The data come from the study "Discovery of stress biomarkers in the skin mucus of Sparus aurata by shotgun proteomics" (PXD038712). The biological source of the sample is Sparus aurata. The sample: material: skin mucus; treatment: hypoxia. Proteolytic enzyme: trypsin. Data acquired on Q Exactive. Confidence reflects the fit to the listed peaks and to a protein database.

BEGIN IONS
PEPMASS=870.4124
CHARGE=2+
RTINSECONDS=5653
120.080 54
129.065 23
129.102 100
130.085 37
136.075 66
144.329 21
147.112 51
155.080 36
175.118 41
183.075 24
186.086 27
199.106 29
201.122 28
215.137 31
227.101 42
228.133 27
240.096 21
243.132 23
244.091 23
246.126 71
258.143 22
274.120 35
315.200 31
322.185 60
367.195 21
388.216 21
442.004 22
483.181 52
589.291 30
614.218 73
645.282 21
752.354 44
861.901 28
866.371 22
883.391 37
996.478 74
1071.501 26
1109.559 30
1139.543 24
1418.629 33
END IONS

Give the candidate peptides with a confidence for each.
QGAENMILMYSNGPSK
Posterior probability: 99%

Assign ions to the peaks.
129.065: int(GA), 129.102: y1-H2O, 130.085: y1-NH3, 136.075: imm Y, 147.112: y1, 155.080: int(GP), 186.086: b2, 240.096: b3-NH3, 244.091: int(EN), 388.216: y4, 483.181: b5-NH3, 589.291: y6, 614.218: b6-NH3, 752.354: y7, 866.371: y8-NH3, 883.391: y8, 996.478: y9, 1109.559: y10

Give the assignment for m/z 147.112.
m/z 147.112 corresponds to y1, i.e. the last residue (K), charge 1+.

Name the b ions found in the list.
b2.

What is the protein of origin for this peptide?
protein kinase C (PKN2, A0A671XPI9), residues 202 to 217.